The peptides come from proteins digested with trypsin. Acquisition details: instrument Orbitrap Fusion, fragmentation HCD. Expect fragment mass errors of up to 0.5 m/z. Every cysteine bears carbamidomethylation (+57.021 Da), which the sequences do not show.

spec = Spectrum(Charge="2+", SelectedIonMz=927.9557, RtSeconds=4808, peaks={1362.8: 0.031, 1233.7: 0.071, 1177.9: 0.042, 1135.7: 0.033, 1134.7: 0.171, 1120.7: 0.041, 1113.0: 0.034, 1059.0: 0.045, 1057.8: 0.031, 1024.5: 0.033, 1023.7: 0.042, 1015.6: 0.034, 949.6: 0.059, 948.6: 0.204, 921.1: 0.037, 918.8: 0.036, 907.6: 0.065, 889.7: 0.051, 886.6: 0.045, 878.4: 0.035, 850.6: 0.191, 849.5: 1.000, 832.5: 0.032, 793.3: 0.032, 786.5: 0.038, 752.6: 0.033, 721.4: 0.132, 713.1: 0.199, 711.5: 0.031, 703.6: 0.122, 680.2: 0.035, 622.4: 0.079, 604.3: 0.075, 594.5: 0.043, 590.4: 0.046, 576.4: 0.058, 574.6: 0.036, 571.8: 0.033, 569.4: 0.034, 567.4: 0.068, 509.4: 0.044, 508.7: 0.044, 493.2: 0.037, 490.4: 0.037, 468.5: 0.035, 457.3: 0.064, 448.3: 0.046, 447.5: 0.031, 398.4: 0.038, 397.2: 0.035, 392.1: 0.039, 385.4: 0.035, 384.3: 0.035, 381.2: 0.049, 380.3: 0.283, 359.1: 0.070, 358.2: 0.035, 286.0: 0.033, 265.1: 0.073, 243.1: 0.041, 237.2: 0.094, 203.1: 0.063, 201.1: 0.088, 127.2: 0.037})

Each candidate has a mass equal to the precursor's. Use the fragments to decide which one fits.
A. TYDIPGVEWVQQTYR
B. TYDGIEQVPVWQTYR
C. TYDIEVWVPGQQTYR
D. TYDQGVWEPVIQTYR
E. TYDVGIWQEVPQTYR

C
The b and y ions that match come to 8 for A, 4 for B, 13 for C, 6 for D and 3 for E.

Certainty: 99%
Ion assignments: 237.2 a2, 265.1 b2, 380.3 b3, 381.2 b3 M+1, 493.2 b4, 567.4 y4, 594.5 a5, 604.3 b5-H2O, 622.4 b5, 703.6 b6-H2O, 721.4 b6, 752.6 y6, 832.5 y7-NH3, 849.5 y7, 850.6 y7 M+1, 907.6 b7, 948.6 y8, 949.6 y8 M+1, 1134.7 y9, 1135.7 y9 M+1, 1233.7 y10, 1362.8 y11